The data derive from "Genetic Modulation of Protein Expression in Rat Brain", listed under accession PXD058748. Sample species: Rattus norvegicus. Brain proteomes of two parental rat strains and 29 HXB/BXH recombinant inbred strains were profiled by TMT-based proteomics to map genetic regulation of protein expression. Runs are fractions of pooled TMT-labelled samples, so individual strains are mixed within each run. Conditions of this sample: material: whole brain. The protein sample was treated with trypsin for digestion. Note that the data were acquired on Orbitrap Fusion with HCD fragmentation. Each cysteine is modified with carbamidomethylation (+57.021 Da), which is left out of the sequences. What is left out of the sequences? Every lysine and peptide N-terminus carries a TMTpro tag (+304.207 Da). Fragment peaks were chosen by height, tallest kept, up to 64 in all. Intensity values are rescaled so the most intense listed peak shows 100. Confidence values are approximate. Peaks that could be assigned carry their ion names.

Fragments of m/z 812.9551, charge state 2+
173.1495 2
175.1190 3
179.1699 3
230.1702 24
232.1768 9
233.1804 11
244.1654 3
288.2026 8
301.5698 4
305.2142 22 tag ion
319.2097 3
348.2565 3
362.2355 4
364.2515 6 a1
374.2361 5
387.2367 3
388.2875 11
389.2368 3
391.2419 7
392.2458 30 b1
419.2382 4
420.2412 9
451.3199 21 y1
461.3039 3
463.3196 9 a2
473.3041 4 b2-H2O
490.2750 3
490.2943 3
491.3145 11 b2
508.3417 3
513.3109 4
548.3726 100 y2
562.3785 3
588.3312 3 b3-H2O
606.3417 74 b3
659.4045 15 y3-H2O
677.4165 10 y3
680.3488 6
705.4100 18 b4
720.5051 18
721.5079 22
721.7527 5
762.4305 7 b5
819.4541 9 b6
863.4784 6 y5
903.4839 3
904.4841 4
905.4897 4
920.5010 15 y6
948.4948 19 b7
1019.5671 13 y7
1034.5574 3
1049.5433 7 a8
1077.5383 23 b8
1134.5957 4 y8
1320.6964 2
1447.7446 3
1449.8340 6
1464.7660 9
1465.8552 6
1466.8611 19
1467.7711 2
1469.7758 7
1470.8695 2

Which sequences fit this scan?
SVDVGGEEPK
Estimated probability: 99%

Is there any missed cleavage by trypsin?
None were missed.

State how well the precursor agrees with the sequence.
Error -0.5 ppm vs. calculated m/z 812.9555.

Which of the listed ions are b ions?
b1, b2, b3, b4, b5, b6, b7 and b8.